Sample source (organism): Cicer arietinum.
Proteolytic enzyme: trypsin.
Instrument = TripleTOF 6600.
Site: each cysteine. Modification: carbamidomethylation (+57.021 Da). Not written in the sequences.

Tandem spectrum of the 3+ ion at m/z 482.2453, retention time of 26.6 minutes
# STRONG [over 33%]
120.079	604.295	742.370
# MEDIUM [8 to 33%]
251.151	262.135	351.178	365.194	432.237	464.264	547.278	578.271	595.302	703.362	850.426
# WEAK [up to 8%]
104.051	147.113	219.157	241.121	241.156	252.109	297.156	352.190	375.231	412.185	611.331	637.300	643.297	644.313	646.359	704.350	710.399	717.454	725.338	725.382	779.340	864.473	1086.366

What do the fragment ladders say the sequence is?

In neutral form, the 3+ precursor at m/z 482.2453 has a mass of 1443.714 Da.

With water plus a proton (19.018) as the starting point, the y ladder from the C-terminus reads:
y1 147.113: +128.095 = K
y2 262.135: +115.022 = D
y3 375.231: +113.096 = L/I
y4 432.237: +57.006 = G
y5 547.278: +115.041 = D
y6 604.295: +57.017 = G
y7 703.362: +99.067 = V
y8 850.426: +147.064 = F
Remaining mass between the last y ion and MH+: 594.30 = a gap (residues unknown)

b series, N-terminal residue first, counted from a proton (1.007):
b2 251.151: +250.144 = possibly H + L/I (order not shown)
b3 365.194: +114.043 = N
b4 464.264: +99.070 = V
b5 595.302: +131.038 = M
b6 742.370: +147.068 = F

What the steps support is [250.144 Da]NVMFVGDGLDK; they leave the rest open. Leu and Ile weigh the same, so both are written L.

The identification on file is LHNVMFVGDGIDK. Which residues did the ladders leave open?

LH weighs 250.143, for the gap of 250.144.
Its calculated mass is 1443.718 Da, and the precursor gives 1443.714.

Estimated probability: 0.99
Marked peaks:
M immonium: 104.051
F immonium: 120.079
y1: 147.113
b2: 251.151
int(HN): 252.109
y2: 262.135
int(HNV): 351.178
y7++: 352.190
b3: 365.194
y3: 375.231
y4: 432.237
b4: 464.264
y5: 547.278
b5-NH3: 578.271
b5: 595.302
y6: 604.295
y7: 703.362
b6-NH3: 725.338
b6: 742.370
y8: 850.426